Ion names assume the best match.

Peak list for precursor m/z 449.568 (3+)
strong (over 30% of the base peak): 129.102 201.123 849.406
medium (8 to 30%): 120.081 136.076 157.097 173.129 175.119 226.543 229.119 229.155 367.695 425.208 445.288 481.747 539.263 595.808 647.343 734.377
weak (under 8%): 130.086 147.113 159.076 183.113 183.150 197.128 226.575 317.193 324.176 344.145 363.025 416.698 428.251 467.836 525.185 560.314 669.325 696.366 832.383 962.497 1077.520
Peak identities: y1 +R = 175.119, y3 +AA = 317.193, y4 +K = 445.288, y5 +D = 560.314, y6 +S = 647.343, y6++ = 324.176, y7 +S = 734.377, y7++ = 367.695, y8 +D = 849.406, y8++ = 425.208, y9 +I = 962.497, y9++ = 481.747, y10 +D = 1077.520, y10++ = 539.263, y11++ +L = 595.808, b2 +GV = 157.097, y8-NH3 = 832.383, y8-NH3++ = 416.698, a2 = 129.102, LD-CO internal = 201.123, LD internal = 229.119, DID internal = 344.145
Best candidate: GVLDIDSSDKAAR
Confidence: 0.99
Chemical formula: C55H95N17O22
Monoisotopic mass: 1345.6838 Da
Bond coverage: 10 of 12
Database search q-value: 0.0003
Source protein: Methylmalonyl-CoA carboxyltransferase (CBS1_05640, A0AAE5XBQ1)
Protein's organism: Fervidobacterium changbaicum
Neutral mass: 1345.682 Da
Peptide ends: one end was not made by the enzyme
Stretches of unproven order: G1-V2

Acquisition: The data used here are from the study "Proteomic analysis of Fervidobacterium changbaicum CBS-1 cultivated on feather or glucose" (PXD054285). Origin (species): Fervidobacterium changbaicum. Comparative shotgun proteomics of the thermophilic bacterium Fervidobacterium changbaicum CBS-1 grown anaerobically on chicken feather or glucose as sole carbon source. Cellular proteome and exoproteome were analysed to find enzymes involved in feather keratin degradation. Experimental condition: strain: CBS-1; genome: CP026721. Protein digestion was performed with trypsin. MS instrument: Orbitrap Exploris 480.